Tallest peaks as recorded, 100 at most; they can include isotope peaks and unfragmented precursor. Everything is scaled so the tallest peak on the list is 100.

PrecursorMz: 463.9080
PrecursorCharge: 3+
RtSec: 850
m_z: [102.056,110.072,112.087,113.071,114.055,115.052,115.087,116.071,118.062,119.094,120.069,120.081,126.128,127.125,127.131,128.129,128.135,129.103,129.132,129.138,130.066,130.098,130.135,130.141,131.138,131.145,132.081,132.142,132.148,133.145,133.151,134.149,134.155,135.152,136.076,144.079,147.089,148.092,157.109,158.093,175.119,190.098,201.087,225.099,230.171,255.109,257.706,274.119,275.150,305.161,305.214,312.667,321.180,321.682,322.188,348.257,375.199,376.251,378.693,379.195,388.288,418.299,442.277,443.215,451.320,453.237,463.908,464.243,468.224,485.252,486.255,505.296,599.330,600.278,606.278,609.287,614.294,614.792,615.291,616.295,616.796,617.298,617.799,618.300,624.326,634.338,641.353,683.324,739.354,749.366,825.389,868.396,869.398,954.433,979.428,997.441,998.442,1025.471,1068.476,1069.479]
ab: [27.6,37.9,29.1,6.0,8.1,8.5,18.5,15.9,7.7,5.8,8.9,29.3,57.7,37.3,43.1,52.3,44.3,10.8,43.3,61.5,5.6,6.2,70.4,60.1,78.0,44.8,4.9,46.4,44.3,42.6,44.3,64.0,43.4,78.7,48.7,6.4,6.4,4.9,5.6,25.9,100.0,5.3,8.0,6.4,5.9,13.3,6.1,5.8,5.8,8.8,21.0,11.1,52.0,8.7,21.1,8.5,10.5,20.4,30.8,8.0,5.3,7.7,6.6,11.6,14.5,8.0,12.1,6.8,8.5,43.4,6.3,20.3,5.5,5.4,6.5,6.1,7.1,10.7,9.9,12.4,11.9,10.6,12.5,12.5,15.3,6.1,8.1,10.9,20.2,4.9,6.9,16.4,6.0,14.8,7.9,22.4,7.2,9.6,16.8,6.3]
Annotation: 175.12 [y1], 135.15 [reporter ion], 131.14 [reporter ion], 130.14 [reporter ion], 134.15 [reporter ion], 129.14 [reporter ion], 130.14 [reporter ion], 126.13 [reporter ion], 128.13 [reporter ion], 321.18 [y4^2], 136.08 [imm Y], 132.14 [reporter ion], 131.15 [reporter ion], 133.15 [reporter ion], 128.14 [reporter ion], 132.15 [reporter ion], 134.16 [reporter ion], 485.25 [y3], 129.13 [reporter ion], 127.13 [reporter ion], 133.15 [reporter ion], 127.13 [reporter ion], 378.69 [y5^2], 120.08 [imm F], 112.09 [imm R-NH3], 102.06 [imm E], 158.09 [y1-NH3], 997.44 [y7-NH3], 322.19 [y2], 305.21 [cleaved tag], 376.25 [b1], 505.30 [b2], 739.35 [y5-NH3], 868.40 [y6-NH3], 624.33 [y4-NH3], 463.91 [precursor^3], 443.22 [y6^2], 312.67 [y4-NH3^2], 305.16 [y2-NH3], 321.68 [y4^2 iso1], 468.22 [y3-NH3], 348.26 [a1], 641.35 [y4], 379.20 [y5^2 iso1], 453.24 [b5^2], 998.44 [y7-NH3 iso1], 464.24 [precursor^3 iso1], 486.26 [y3 iso1], 634.34 [b3], 869.40 [y6-NH3 iso1], 157.11 [y1-H2O], 749.37 [b4]
Interpretation: (+304.21)-AEEDRYFR (0.99)
Chemical formula: C55[13C]7H93N15[15N]2O19 | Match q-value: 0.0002 | From protein: ATPase inhibitor, mitochondrial (Atp5if1, O35143) | Residues: 53-60 | Organism: Mus musculus | Measured neutral mass: 1388.702 Da | Order not fixed by the main ion series: none

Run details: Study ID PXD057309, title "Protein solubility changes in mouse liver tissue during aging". Taxon: Mus musculus. Proteolytic enzyme: trypsin. Which instrument and fragmentation? Orbitrap Exploris 480 and HCD.